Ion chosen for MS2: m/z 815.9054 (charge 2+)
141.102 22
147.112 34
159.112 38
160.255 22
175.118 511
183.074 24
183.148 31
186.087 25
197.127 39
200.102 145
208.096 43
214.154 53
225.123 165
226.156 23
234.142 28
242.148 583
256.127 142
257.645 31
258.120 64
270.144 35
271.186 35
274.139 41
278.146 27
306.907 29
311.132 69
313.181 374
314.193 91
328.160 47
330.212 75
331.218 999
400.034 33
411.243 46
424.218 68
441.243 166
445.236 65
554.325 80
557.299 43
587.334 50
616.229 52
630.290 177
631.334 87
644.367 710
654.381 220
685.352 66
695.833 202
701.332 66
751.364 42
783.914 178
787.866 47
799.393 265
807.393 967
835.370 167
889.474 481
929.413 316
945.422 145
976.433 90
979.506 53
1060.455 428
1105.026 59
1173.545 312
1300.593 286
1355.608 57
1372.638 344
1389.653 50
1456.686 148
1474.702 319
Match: LQAQLMNNANSDRR (probable, 90%)
Chemical formula: C64H111N25O23S | Calculated mass: 1629.8005 Da | Precursor mass error: -2.6 ppm | Intensity explained: 60% | Residues whose order the peaks leave open: L1-Q2, M6-D12
Matched peaks: 175.118 = y1, 331.218 = y2, 1389.653 = y12, 242.148 = b2, 313.181 = b3, 441.243 = b4, 554.325 = b5, 1300.593 = b12, 1456.686 = b13, 314.193 = y2-17, 630.290 = y5-17, 701.332 = y6-17, 929.413 = y8-17, 1060.455 = y9-17, 1173.545 = y10-17, 1372.638 = y12-17, 225.123 = b2-17, 424.218 = b4-17, 214.154 = a2, 807.393 = precursor-17(2+), 186.087 = internal-NA, 200.102 = internal-QA, 328.160 = internal-QAQ

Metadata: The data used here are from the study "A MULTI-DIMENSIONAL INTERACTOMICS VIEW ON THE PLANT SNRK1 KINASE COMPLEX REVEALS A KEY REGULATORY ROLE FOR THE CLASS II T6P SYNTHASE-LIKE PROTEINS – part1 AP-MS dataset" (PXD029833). The biological material was derived from Arabidopsis thaliana. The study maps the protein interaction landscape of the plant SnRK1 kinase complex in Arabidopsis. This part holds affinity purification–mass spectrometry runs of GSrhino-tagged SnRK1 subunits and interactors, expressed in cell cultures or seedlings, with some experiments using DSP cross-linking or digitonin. Cleavage enzyme: trypsin.